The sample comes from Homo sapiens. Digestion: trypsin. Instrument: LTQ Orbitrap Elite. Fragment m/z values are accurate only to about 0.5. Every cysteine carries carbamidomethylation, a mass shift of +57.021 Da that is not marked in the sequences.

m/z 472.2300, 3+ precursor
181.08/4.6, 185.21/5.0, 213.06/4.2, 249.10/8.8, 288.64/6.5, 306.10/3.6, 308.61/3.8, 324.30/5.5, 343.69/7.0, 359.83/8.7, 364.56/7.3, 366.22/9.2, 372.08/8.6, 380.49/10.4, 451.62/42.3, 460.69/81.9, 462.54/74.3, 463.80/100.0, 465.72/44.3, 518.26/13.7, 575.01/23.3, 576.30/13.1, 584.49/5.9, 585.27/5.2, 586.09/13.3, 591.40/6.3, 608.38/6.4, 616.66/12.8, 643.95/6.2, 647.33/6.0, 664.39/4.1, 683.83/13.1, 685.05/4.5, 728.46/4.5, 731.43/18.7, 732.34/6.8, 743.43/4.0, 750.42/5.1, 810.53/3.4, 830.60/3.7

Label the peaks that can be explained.
181.08: y1 +R[+6.0201], 576.30: y5, 288.64: y5²⁺, 647.33: y6 +A, 324.30: y6²⁺, 359.83: y7²⁺ +A, 518.26: y10²⁺ +TSE, 575.01: y11²⁺ +L, 463.80: b9²⁺, 249.10: b2-H2O, 750.42: b7-H2O

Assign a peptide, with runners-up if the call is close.
1. EHLTSEAASGNHR[+6.0201], secure

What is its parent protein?
Uveal autoantigen with coiled-coil domains and ankyrin repeats (UACA, Q9BZF9), residues 525 to 537.

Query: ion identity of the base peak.
m/z 463.80 is identified as b9²⁺, representing the first 9 residues (EHLTSEAAS), charge 2+.

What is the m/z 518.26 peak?
m/z 518.26 is identified as y10²⁺, representing the last 10 residues (TSEAASGNHR), charge 2+.

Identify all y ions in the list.
y1, y5, y6, y7, y10 and y11.